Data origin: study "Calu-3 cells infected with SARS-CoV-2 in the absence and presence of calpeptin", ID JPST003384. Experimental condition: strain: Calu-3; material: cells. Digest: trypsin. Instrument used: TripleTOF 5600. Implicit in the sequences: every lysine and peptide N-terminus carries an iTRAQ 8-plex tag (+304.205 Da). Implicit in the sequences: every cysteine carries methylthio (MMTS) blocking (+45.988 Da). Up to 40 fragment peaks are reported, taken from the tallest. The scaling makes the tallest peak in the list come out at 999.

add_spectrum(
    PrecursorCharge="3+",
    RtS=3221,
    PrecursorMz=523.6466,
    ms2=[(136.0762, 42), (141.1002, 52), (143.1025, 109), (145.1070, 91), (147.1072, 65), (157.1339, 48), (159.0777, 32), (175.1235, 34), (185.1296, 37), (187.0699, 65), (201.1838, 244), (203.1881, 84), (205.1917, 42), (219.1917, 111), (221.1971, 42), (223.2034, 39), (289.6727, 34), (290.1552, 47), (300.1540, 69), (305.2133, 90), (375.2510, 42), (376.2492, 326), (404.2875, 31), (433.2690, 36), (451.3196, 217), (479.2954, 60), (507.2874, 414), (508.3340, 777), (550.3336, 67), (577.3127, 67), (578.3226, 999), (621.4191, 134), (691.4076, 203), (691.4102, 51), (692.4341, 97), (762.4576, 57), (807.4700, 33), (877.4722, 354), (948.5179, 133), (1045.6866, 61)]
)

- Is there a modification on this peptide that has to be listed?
  No, there is none to report.

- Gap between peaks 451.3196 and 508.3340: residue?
  The gap amounts to 57.0144; the matching residue is glycine (G) at residue mass 57.0215.

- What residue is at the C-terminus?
  Lysine, i.e. K.

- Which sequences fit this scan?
  1. AMAIADALGK: confident, 99%

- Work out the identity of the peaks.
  [(157.13, "int(AI-CO)"), (159.08, "int(AD-CO)"), (185.13, "int(AI)"), (187.07, "int(AD)"), (300.15, "int(IAD)"), (305.21, "tag ion"), (376.25, "b_1"), (451.32, "y_1"), (479.30, "a_2"), (507.29, "b_2"), (508.33, "y_2"), (550.33, "a_3"), (578.32, "b_3"), (621.42, "y_3"), (691.41, "b_4"), (762.46, "b_5"), (877.47, "b_6"), (948.52, "b_7")]